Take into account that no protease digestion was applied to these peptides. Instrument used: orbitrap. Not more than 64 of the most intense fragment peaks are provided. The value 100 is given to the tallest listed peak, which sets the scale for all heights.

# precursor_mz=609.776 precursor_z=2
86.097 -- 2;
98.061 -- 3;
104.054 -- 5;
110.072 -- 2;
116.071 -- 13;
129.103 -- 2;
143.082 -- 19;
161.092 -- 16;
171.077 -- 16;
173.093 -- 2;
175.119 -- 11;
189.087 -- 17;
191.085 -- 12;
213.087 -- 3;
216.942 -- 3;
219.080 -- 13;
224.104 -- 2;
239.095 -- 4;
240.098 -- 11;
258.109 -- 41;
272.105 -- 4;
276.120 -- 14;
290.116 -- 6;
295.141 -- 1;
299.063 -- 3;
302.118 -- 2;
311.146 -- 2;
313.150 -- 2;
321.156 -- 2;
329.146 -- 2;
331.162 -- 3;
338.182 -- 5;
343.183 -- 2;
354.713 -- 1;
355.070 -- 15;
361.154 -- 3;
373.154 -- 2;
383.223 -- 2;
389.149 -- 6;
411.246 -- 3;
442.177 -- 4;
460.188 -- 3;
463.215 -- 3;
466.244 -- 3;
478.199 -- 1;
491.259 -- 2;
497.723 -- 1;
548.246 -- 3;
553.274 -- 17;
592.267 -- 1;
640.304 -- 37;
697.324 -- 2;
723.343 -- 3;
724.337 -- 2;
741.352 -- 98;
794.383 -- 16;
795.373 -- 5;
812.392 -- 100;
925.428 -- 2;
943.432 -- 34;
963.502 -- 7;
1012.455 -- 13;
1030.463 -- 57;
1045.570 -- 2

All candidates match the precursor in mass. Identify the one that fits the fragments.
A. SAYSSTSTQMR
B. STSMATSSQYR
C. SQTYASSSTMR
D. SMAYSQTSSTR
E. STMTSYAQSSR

Best fit: B

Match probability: 0.99
Explained peaks: [(812.392, "y7"), (741.352, "y6"), (1030.463, "y9"), (258.109, "b3-H2O"), (640.304, "y5"), (943.432, "y8"), (189.087, "b2"), (553.274, "y4"), (171.077, "b2-H2O"), (794.383, "y7-H2O"), (161.092, "a2"), (276.120, "b3"), (1012.455, "y9-H2O"), (219.080, "internal SM"), (191.085, "internal SM-CO"), (175.119, "y1"), (290.116, "internal SMA"), (389.149, "b4-H2O"), (104.054, "Imm-M"), (338.182, "y2"), (272.105, "internal SMA-H2O"), (460.188, "b5-H2O"), (466.244, "y3"), (463.215, "y8-H2O++"), (723.343, "y6-H2O"), (925.428, "y8-H2O"), (321.156, "y2-NH3"), (173.093, "internal AT"), (478.199, "b5")]